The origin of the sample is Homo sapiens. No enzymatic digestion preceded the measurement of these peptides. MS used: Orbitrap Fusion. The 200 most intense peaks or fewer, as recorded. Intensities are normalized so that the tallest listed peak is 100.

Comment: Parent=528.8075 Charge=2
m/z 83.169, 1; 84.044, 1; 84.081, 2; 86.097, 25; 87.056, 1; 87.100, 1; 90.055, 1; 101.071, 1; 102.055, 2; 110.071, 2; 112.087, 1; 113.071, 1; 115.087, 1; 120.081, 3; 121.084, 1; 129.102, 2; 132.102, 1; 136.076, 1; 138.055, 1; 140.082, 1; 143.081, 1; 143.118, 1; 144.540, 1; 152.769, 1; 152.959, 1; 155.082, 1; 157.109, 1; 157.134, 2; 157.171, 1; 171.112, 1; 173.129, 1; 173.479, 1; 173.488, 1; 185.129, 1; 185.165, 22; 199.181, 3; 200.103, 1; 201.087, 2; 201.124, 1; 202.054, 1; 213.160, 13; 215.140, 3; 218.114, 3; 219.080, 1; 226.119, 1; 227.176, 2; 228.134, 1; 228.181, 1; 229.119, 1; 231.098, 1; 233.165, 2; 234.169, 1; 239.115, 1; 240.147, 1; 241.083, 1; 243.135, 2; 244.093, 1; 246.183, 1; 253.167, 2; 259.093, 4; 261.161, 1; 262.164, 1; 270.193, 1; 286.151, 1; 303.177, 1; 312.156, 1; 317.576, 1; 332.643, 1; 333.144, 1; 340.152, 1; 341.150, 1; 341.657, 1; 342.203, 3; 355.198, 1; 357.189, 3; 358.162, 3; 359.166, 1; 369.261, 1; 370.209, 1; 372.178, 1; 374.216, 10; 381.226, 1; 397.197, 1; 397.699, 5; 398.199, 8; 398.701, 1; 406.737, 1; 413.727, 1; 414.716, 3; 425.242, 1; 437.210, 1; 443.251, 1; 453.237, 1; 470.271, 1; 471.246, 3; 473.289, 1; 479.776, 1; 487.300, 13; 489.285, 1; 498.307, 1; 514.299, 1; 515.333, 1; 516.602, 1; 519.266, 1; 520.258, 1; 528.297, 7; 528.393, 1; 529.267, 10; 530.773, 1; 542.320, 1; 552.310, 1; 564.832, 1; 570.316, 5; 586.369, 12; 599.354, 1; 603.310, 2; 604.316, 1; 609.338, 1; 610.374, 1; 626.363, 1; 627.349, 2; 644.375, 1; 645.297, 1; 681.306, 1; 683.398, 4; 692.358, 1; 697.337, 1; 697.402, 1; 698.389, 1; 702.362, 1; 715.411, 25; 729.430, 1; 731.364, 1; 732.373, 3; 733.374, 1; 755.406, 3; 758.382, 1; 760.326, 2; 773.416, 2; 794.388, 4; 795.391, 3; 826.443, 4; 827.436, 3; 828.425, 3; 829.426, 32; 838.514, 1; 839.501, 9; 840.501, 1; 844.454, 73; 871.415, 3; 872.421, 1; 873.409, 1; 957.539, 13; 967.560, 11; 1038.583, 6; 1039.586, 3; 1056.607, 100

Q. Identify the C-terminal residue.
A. Alanine [A].

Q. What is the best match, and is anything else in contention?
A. VLEEVIRQA (prob. 99%)

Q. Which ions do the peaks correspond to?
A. prec at 1056.61, y7 at 844.45, y6 at 715.41, immonium L/I at 86.10, a2 at 185.17, b2 at 213.16, y4 at 487.30, y8 at 957.54, y5 at 586.37, b8 at 967.56, y3 at 374.22, b7 at 839.50, b5 at 570.32, y7-H2O at 826.44, b6 at 683.40, int(EE) at 259.09, b4 at 471.25, y7-NH3 at 827.44, y2 at 218.11, y3-NH3 at 357.19, b3 at 342.20, int(LE-CO) at 215.14, int(EEV) at 358.16, int(LE) at 243.14, y2-NH3 at 201.09, immonium E at 102.06, int(LEE) at 372.18, y6-H2O at 697.40, y2-H2O at 200.10, immonium E-H2O at 84.04, y4-NH3 at 470.27, int(EE-CO) at 231.10, int(EEV-H2O) at 340.15, int(EE-H2O) at 241.08, int(EV-CO) at 201.12, immonium R-NH3 at 112.09, int(EVIR) at 498.31, y6-NH3 at 698.39, int(EV) at 229.12, immonium Q at 101.07, b4-H2O at 453.24, a5 at 542.32, int(VIR) at 369.26, a4 at 443.25, int(IR) at 270.19, y7-H2O^2+ at 413.73, y1 at 90.06, b7 isotope at 840.50, immonium L/I isotope at 87.10, int(EEV) isotope at 359.17

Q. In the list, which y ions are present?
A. y1, y2, y3, y4, y5, y6, y7 and y8.

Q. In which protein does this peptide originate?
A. Cytosolic 5'-nucleotidase 3A (NT5C3A, Q9H0P0), residues 209 to 217.

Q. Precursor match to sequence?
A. Theoretical m/z 528.8060; mass error +2.8 ppm.